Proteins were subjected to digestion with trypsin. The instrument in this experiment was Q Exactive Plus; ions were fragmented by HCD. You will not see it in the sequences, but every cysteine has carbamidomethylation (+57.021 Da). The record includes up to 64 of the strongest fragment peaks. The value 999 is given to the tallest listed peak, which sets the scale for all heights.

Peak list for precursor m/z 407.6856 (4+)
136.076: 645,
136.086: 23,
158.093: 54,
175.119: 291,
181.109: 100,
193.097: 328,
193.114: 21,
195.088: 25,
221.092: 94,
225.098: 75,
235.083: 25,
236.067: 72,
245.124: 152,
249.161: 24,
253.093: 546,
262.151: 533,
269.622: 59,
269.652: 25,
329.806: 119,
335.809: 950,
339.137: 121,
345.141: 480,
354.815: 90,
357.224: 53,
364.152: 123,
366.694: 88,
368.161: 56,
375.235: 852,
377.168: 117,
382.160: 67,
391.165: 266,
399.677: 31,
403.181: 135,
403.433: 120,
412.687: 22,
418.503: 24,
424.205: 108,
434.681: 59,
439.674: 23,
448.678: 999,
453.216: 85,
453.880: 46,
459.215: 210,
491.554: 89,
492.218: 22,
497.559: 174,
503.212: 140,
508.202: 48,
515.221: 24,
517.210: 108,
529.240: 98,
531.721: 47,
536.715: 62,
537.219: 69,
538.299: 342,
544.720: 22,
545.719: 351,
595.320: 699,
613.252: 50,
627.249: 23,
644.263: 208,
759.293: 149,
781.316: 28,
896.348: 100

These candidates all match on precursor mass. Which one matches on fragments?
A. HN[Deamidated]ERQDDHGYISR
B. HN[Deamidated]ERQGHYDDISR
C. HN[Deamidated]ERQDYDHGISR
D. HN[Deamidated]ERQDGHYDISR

Candidate A. Count of matched b and y ions: 22 for A, 10 for B, 12 for C and 12 for D.

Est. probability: 90%
Fragment assignments: immonium Y at 136.076 | y1-NH3 at 158.093 | y1 at 175.119 | int(GY-CO) at 193.097 | int(HG) at 195.088 | int(GY) at 221.092 | a2 at 225.098 | b2-H2O at 235.083 | b2-NH3 at 236.067 | y2-NH3 at 245.124 | b2 at 253.093 | y2 at 262.151 | b4(2+) at 269.622 | y4(2+) at 269.652 | b8(3+) at 345.141 | y3-H2O at 357.224 | b9(3+) at 364.152 | y6(2+) at 366.694 | y3 at 375.235 | b6-H2O(2+) at 382.160 | b6(2+) at 391.165 | precursor-H2O(4+) at 403.181 | precursor-NH3(4+) at 403.433 | b10(3+) at 418.503 | y7(2+) at 424.205 | b7-H2O(2+) at 439.674 | b7(2+) at 448.678 | y11(3+) at 459.215 | y12(3+) at 497.559 | b8-H2O(2+) at 508.202 | int(RQDD) at 515.221 | b8(2+) at 517.210 | int(N[Deamidated]ERQ) at 529.240 | b9-H2O(2+) at 536.715 | b9-H2O(2+)+i at 537.219 | y4 at 538.299 | b9(2+) at 545.719 | y5 at 595.320 | b10(2+) at 627.249 | b6 at 781.316 | b7 at 896.348